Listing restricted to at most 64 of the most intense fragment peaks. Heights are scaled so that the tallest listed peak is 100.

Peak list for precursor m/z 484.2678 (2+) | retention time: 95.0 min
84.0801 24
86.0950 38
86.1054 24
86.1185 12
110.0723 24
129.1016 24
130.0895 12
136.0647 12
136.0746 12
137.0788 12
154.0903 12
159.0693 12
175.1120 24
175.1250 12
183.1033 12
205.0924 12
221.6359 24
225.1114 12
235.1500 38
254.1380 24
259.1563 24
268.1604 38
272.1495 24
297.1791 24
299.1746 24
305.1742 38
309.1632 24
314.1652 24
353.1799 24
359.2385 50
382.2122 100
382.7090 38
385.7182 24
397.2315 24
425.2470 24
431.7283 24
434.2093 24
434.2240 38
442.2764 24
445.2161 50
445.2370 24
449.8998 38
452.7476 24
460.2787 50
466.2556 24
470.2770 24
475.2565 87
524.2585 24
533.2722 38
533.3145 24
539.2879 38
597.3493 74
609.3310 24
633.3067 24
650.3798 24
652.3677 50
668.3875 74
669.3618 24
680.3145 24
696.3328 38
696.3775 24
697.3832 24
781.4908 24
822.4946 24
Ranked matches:
  [Carbamidomethyl]-ELAHTAIR (55%)
  E[Carbamidomethyl]LAHTAIR (25%)
Observed mass: 966.521 Da
Fragment annotation (best match):
84.0801 24 ?
86.0950 38 imm(L/I)
86.1054 24 ?
86.1185 12 ?
110.0723 24 imm(H)
129.1016 24 ?
130.0895 12 ?
136.0647 12 ?
136.0746 12 ?
137.0788 12 ?
154.0903 12 ?
159.0693 12 ?
175.1120 24 ?
175.1250 12 y1
183.1033 12 ?
205.0924 12 ?
221.6359 24 y4-H2O 2+
225.1114 12 ?
235.1500 38 ?
254.1380 24 ?
259.1563 24 ?
268.1604 38 ?
272.1495 24 ?
297.1791 24 ?
299.1746 24 y5 2+
305.1742 38 ?
309.1632 24 ?
314.1652 24 ?
353.1799 24 b3-H2O
359.2385 50 y3
382.2122 100 ?
382.7090 38 ?
385.7182 24 ?
397.2315 24 ?
425.2470 24 ?
431.7283 24 ?
434.2093 24 ?
434.2240 38 ?
442.2764 24 y4-H2O
445.2161 50 ?
445.2370 24 ?
449.8998 38 ?
452.7476 24 ?
460.2787 50 y4
466.2556 24 ?
470.2770 24 ?
475.2565 87 parent-H2O 2+
524.2585 24 ?
533.2722 38 ?
533.3145 24 ?
539.2879 38 ?
597.3493 74 y5
609.3310 24 ?
633.3067 24 ?
650.3798 24 y6-H2O
652.3677 50 ?
668.3875 74 y6
669.3618 24 ?
680.3145 24 b6
696.3328 38 ?
696.3775 24 ?
697.3832 24 ?
781.4908 24 y7
822.4946 24 ?

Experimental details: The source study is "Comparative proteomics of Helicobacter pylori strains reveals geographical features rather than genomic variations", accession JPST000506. Sample conditions: organism: Helicobacter pylori. Protein digestion was performed with trypsin.